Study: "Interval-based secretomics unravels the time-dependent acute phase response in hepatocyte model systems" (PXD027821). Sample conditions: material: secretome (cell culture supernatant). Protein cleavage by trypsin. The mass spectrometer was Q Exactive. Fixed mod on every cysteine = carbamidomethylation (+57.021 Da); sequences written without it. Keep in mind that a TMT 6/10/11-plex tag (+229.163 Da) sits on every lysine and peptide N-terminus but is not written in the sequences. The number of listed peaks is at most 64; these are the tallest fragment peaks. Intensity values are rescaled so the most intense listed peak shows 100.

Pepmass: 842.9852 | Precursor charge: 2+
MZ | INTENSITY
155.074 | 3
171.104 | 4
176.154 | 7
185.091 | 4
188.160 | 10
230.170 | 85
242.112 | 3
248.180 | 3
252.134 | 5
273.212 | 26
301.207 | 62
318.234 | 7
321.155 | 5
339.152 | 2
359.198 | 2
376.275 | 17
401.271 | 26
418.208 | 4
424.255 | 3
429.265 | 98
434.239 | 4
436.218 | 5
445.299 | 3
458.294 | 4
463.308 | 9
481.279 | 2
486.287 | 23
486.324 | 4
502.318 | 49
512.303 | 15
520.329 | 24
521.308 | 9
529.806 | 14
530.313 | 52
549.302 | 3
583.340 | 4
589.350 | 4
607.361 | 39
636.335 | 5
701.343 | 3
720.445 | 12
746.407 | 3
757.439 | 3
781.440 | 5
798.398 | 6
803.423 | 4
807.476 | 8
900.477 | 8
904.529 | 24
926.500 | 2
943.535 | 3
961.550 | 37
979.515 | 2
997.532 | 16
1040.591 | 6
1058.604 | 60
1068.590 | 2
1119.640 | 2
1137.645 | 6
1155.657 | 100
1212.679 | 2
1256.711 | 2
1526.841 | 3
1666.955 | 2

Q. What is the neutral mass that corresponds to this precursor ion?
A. 1683.956 Da, from (m/z − 1.00728) × 2.

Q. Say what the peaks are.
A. 376.275 (y1); 463.308 (y2); 520.329 (y3); 607.361 (y4); 720.445 (y5); 807.476 (y6); 904.529 (y7); 961.550 (y8); 481.279 (y8^2+); 1058.604 (y9); 529.806 (y9^2+); 1155.657 (y10); 1256.711 (y11); 301.207 (b1); 429.265 (b2); 530.313 (b3); 781.440 (b6); 445.299 (y2-H2O); 589.350 (y4-H2O); 943.535 (y8-H2O); 1040.591 (y9-H2O); 1137.645 (y10-H2O); 512.303 (b3-H2O); 273.212 (a1); 401.271 (a2); 502.318 (a3); 185.091 (int PS); 242.112 (int GPS); 252.134 (int PPG); 436.218 (int PPGPS); 549.302 (int PPGPSL); 230.170 (cleaved tag)

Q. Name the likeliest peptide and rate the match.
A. AQTPPGPSLSGSK
Confidence: 99%